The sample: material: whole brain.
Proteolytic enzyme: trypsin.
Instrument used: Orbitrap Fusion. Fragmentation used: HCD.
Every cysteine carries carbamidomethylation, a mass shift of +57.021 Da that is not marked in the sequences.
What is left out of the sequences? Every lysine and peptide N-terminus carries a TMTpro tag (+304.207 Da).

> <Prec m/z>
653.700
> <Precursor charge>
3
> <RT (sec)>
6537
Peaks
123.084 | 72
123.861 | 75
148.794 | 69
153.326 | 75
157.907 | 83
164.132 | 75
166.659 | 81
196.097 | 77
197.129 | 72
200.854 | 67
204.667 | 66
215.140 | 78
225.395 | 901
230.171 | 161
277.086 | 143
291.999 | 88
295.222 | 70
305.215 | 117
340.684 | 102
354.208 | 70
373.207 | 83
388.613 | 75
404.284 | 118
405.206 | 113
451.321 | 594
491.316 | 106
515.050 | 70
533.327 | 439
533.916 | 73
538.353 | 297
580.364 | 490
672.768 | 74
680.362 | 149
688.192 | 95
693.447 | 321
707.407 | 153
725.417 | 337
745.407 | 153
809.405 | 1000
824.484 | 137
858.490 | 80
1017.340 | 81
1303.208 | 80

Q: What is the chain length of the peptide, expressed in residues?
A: Its length is 11 residues.

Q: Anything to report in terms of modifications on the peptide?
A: Yes, modified as follows: oxidation on M3.

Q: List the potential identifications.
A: VEM[+15.9949]EIVNMLEK (prob. 99%)

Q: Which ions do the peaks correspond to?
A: y1 (451.321), y2 (580.364), y3 (693.447), y4 (824.484), b1 (404.284), b2 (533.327), b3 (680.362), b4 (809.405), b4-CH4SO (745.407), b5-CH4SO (858.490), int. EM[+15.9949] (277.086), whole tag (305.215)